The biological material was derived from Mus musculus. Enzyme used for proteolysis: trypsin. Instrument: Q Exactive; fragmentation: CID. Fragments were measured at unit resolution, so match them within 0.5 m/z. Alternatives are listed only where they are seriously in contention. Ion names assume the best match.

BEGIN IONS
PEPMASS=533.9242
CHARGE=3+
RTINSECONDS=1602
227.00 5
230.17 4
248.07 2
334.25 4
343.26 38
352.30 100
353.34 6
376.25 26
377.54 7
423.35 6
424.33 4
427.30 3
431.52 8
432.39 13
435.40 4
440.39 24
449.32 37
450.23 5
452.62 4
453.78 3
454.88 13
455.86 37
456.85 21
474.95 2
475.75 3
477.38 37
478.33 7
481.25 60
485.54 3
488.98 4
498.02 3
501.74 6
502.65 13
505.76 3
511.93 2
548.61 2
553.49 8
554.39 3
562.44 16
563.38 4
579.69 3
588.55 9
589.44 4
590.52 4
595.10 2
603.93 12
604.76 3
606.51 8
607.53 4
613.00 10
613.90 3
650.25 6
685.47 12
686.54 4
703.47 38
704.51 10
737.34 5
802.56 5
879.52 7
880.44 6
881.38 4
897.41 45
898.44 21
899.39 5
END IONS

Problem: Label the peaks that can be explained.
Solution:
352.30 → y4 2+
376.25 → y1
432.39 → y5 2+
440.39 → b8-H2O 2+
449.32 → b8 2+
475.75 → y6 2+
477.38 → y2
478.33 → y2 13C
562.44 → b10 2+
603.93 → b11-H2O 2+
606.51 → y3
607.53 → y3 13C
613.00 → b11 2+
650.25 → b6
685.47 → y4-H2O
703.47 → y4
704.51 → y4 13C
737.34 → b7
897.41 → b8
898.44 → b8 13C

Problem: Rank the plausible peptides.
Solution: ANHTPESC(cam)PETK(tmt)
ID confidence: confident, 99%